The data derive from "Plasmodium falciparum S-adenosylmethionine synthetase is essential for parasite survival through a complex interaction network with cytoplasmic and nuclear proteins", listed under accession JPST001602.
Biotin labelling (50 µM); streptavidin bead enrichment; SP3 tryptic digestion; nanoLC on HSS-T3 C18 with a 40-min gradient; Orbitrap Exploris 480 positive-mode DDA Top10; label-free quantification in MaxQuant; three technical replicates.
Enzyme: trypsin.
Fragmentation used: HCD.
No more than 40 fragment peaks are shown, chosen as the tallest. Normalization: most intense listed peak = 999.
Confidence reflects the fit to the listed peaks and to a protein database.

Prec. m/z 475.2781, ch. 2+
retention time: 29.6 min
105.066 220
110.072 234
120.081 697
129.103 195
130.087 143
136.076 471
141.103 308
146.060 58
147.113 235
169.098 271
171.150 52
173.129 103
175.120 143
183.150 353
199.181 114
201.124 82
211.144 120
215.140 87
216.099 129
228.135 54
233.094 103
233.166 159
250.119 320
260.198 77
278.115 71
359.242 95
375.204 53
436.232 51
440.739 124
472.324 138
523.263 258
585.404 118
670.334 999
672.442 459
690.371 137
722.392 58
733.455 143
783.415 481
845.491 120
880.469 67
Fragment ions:
mz,ion
175.120,y1
359.242,y3
472.324,y4
585.404,y5
672.442,y6
278.115,b2
250.119,a2
136.076,immonium Y
Potential peptides: {"NYSLLLAR": "99%"}
Mods: none; Chemical formula: C43H72N12O12; Error: +2.5 ppm; Matched intensity: 22%; Bonds covered: 5 of 7; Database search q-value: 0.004; Order not fixed by the main ion series: N1-Y2, L6-A7
Likely interfering peptide: APIFSFNR/2 at m/z 476.26, with b2 169.098, y3 436.232, y4 523.263, y5 670.334, y6 783.415, y7 880.469